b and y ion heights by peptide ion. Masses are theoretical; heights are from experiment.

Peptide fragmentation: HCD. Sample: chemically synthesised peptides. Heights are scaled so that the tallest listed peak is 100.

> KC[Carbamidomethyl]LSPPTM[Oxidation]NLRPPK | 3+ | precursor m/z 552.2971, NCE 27
<pre>
m/z 147.113 (I=8) (y_1)
m/z 171.113 (I=4) (y_3 2+)
m/z 244.166 (I=7) (y_2)
m/z 289.133 (I=12) (b_2)
m/z 293.655 (I=8) (b_5 2+)
m/z 341.218 (I=32) (y_3)
m/z 342.181 (I=4) (b_6 2+)
m/z 362.727 (I=5) (y_6 2+)
m/z 392.705 (I=5) (b_7 2+)
m/z 402.217 (I=7) (b_3)
m/z 436.245 (I=15) (y_7 2+)
m/z 466.222 (I=3) (b_8 2+)
m/z 489.249 (I=30) (b_4)
m/z 497.319 (I=25) (y_4)
m/z 523.244 (I=3) (b_9 2+)
m/z 535.295 (I=11) (y_9 2+)
m/z 583.821 (I=100) (y_10 2+)
m/z 586.302 (I=16) (b_5)
m/z 610.404 (I=13) (y_5)
m/z 627.337 (I=40) (y_11 2+)
m/z 657.836 (I=38) (b_11 2+)
m/z 683.879 (I=31) (y_12 2+)
m/z 724.446 (I=37) (y_6)
m/z 754.889 (I=9) (b_13 2+)
m/z 763.895 (I=69) (y_13 2+)
m/z 784.402 (I=9) (b_7)
m/z 871.482 (I=14) (y_7)
m/z 931.438 (I=3) (b_8)
m/z 972.530 (I=10) (y_8)
m/z 1069.582 (I=6) (y_9)
m/z 1166.635 (I=4) (y_10)
</pre>

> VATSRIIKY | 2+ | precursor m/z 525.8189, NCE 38
<pre>
m/z 171.113 (I=35) (b_2)
m/z 182.081 (I=32) (y_1)
m/z 258.150 (I=4) (b_5 2+)
m/z 272.160 (I=2) (b_3)
m/z 310.176 (I=27) (y_2)
m/z 314.692 (I=1) (b_6 2+)
m/z 423.260 (I=3) (y_3)
m/z 440.766 (I=5) (y_7 2+)
m/z 476.285 (I=5) (y_8 2+)
m/z 515.294 (I=53) (b_5)
m/z 628.378 (I=37) (b_6)
m/z 692.445 (I=4) (y_5)
m/z 741.462 (I=33) (b_7)
m/z 779.477 (I=23) (y_6)
m/z 869.557 (I=25) (b_8)
m/z 880.525 (I=100) (y_7)
m/z 951.562 (I=89) (y_8)
</pre>

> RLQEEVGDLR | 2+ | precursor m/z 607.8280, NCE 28
<pre>
m/z 175.119 (I=4) (y_1)
m/z 270.192 (I=1) (b_2)
m/z 288.203 (I=100) (y_2)
m/z 398.251 (I=1) (b_3)
m/z 460.251 (I=1) (y_4)
m/z 527.294 (I=2) (b_4)
m/z 559.320 (I=3) (y_5)
m/z 656.336 (I=3) (b_5)
m/z 688.362 (I=2) (y_6)
m/z 755.405 (I=1) (b_6)
m/z 812.426 (I=1) (b_7)
m/z 927.453 (I=84) (b_8)
m/z 945.464 (I=1) (y_8)
m/z 1040.537 (I=2) (b_9)
m/z 1058.548 (I=2) (y_9)
</pre>